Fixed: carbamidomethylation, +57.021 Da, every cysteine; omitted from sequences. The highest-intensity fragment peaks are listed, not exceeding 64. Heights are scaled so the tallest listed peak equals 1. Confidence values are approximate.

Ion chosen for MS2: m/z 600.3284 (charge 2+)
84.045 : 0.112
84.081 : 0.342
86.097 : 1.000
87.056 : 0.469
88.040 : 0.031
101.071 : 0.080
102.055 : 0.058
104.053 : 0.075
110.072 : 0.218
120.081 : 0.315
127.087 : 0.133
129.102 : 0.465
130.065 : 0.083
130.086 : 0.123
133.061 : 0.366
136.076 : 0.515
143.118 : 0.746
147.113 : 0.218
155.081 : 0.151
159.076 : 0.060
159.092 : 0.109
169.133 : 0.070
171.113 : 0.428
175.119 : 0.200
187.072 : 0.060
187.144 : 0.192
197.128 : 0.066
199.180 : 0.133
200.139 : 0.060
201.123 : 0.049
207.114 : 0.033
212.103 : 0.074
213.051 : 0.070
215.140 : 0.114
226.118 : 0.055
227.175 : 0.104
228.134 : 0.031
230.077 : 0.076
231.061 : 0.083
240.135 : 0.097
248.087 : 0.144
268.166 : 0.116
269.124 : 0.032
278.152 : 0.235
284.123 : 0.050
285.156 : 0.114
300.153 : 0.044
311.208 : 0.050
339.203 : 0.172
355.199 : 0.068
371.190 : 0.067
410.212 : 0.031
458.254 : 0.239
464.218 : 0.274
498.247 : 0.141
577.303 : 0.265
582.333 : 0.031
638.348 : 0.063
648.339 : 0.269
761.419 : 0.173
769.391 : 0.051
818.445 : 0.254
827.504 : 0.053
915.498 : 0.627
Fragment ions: 147.113 is y1 +K | 278.152 is y2 +M | 464.218 is y4 +GE | 577.303 is y5 +I | 648.339 is y6 +A | 761.419 is y7 +L | 818.445 is y8 +G | 915.498 is y9 +P | 458.254 is y9++ | 171.113 is b2 +GL | 285.156 is b3 +N | 129.102 is y1-H2O | 130.086 is y1-NH3 | 143.118 is a2 | 127.087 is PG-CO internal | 155.081 is PG internal | 159.076 is GE-CO internal | 187.072 is GE internal | 200.139 is LN-CO internal | 212.103 is NP internal | 228.134 is LN internal | 268.166 is PGL internal | 269.124 is NPG internal | 300.153 is IGE internal | 339.203 is PGLA internal | 371.190 is AIGE internal | 84.045 is imm E-H2O | 84.081 is imm K-NH3 | 86.097 is imm L/I | 87.056 is imm N | 102.055 is imm E | 104.053 is imm M
Candidate peptides:
1. GLNPGLAIGEMK, probability 99%
Modifications: none
Formula: C52H90N14O16S
Explained intensity: 67%
Order not shown by the fragments: G1-L2, G9-E10

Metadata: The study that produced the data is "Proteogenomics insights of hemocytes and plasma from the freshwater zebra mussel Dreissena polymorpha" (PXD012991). Species: Dreissena polymorpha. Digest: trypsin. Instrument: Q Exactive.